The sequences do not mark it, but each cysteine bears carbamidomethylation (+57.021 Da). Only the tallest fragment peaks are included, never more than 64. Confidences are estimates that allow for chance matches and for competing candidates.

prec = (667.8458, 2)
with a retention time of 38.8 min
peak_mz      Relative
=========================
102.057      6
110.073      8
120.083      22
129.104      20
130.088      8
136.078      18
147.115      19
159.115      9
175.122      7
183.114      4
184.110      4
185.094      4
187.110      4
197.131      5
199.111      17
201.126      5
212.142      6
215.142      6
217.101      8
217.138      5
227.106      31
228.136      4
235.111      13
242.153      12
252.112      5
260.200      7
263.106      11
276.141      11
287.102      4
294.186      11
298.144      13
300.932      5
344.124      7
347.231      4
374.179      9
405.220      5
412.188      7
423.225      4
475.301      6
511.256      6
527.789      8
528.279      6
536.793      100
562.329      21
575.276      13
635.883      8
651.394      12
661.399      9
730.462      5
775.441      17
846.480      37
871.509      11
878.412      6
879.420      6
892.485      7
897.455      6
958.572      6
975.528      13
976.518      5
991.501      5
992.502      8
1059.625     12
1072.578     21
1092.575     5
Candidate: FDPEANVSGATVK
Probability correct: 0.99
PTMs: none
Theoretical neutral mass: 1333.6514 Da
Precursor mass error: +19.2 ppm
Matched intensity: 61%
Neutral mass: 1333.677 Da
Stretches of unproven order: F1-D2, S8-A10, T11-V12
Peaks accounted for:
536.793: y11++
846.480: y9
227.106: internal PE
120.083: imm(F)
1072.578: y11
562.329: y6
129.104: y1-H2O
147.115: y1
199.111: internal PE-CO
775.441: y8
235.111: a2
975.528: y10
298.144: internal PEA
263.106: b2
159.115: internal VS-CO
661.399: y7
527.789: y11-H2O++
130.088: y1-NH3
412.188: internal PEAN
102.057: imm(E)
511.256: internal PEANV
528.279: y11-NH3++
201.126: internal TV
183.114: internal TV-H2O
187.110: internal VS
347.231: y3

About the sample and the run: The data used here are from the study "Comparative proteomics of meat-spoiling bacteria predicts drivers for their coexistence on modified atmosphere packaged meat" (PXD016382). The sample: material: bacterial cells; medium: meat simulation medium; time: exponential growth phase. Digestion enzyme: trypsin. MS2 spectra: HCD, acquired on Q Exactive HF-X.